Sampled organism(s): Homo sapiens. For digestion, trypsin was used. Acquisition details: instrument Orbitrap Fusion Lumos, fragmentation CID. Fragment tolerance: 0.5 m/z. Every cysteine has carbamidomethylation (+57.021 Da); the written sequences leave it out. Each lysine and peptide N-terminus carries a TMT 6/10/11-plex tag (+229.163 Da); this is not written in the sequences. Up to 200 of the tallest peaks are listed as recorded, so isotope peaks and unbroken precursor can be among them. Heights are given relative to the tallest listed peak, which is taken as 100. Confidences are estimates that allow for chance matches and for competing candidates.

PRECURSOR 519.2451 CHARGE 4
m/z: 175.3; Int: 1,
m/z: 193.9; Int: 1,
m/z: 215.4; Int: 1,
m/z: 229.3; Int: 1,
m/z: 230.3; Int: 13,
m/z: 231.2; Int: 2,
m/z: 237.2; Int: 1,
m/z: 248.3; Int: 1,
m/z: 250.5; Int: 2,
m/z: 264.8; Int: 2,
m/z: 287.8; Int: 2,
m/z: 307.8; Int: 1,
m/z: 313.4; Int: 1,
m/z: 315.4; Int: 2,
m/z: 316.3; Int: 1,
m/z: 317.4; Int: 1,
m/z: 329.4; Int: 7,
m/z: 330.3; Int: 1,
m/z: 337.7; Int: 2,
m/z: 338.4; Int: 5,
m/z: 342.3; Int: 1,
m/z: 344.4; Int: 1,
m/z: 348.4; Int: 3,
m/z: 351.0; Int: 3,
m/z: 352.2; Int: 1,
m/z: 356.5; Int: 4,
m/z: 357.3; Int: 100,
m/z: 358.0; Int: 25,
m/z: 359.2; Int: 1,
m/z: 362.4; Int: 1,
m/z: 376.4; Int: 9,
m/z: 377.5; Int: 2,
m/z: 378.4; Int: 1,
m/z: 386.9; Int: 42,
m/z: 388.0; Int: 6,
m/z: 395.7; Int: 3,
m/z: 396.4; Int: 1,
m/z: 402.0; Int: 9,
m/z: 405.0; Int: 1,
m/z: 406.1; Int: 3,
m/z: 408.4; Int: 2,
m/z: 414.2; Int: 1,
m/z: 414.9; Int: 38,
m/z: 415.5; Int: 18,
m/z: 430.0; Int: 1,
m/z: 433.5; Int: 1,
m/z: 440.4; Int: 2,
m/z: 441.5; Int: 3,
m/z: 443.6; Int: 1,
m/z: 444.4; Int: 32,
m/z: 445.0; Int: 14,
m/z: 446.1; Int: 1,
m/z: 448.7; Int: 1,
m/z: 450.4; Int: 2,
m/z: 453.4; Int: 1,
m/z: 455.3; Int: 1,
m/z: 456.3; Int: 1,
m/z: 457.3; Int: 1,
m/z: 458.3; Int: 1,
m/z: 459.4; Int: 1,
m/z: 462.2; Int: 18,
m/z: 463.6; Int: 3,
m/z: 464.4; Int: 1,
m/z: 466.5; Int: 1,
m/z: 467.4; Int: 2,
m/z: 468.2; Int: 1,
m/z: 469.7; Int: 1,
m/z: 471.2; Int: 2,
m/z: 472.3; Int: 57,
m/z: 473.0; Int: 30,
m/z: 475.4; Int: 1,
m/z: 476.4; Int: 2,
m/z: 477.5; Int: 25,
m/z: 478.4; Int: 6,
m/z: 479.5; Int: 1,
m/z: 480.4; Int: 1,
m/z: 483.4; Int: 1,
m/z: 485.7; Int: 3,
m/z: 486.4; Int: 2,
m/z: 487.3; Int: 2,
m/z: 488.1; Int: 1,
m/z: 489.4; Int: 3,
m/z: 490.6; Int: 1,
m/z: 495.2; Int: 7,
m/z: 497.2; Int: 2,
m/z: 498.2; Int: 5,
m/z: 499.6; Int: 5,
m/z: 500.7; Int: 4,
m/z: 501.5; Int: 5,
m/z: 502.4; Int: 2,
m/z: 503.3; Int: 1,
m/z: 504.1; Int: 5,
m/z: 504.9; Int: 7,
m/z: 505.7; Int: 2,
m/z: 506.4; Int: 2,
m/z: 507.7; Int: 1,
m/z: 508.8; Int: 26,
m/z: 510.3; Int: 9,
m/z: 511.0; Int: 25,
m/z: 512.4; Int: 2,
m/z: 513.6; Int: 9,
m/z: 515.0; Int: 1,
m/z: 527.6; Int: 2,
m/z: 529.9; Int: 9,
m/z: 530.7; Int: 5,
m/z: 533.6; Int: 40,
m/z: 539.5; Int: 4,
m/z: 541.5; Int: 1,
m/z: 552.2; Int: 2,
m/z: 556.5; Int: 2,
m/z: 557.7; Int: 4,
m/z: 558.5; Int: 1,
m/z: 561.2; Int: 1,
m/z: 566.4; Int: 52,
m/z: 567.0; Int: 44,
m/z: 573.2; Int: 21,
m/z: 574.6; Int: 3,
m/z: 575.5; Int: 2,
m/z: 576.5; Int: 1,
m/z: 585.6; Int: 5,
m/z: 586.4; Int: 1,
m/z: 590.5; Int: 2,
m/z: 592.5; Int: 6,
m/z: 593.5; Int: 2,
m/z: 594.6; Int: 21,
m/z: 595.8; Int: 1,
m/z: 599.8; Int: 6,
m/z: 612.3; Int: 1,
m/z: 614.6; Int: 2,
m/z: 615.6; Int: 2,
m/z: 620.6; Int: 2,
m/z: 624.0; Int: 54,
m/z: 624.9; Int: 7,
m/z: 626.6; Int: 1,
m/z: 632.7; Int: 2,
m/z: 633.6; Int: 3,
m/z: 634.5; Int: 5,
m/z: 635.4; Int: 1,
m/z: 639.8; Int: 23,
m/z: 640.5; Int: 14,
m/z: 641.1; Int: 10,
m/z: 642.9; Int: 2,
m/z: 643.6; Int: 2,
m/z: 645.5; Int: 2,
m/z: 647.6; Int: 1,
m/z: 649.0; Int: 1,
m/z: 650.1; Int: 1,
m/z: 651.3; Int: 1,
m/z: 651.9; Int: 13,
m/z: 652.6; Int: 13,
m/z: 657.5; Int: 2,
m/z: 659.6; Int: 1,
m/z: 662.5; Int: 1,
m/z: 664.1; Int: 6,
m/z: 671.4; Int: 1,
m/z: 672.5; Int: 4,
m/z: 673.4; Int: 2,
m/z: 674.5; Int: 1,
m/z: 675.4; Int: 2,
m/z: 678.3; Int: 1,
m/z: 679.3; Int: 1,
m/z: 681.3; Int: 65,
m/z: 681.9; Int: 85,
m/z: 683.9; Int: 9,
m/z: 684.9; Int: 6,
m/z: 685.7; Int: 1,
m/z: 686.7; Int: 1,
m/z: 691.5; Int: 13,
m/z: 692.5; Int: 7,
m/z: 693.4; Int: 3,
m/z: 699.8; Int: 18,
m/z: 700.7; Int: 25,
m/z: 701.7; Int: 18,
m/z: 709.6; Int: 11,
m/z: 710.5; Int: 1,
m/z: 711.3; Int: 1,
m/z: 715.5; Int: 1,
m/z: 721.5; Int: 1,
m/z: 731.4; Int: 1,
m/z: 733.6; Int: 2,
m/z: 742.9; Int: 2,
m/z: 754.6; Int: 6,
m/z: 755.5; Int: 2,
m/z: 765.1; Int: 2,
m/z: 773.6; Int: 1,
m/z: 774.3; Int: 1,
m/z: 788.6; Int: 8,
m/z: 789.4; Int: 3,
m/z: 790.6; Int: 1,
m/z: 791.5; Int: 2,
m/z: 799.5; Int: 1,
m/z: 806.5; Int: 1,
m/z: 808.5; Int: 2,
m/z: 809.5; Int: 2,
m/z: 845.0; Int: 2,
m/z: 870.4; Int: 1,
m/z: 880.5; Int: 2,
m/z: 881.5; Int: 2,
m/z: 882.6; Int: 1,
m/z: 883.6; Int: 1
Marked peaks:
357.3 y4^2+
376.4 y1
377.5 y1 13C
386.9 b5^2+
414.9 y5^2+
444.4 b6^2+
472.3 y6^2+
477.5 y2
478.4 y2 13C
508.8 b7^2+
510.3 b3-18
529.9 y7^2+
566.4 b8^2+
594.6 y8^2+
624.0 b9^2+
651.9 y9^2+
681.3 b10^2+
709.6 y10^2+
Rank 1: RAAEDDEDDDVDTK with a sodium ion in place of a proton (+21.982 Da); the site is not settled - strong
From protein: Prothymosin alpha (PTMA, P06454)
Organism: Homo sapiens
Precursor neutral mass: 2072.951 Da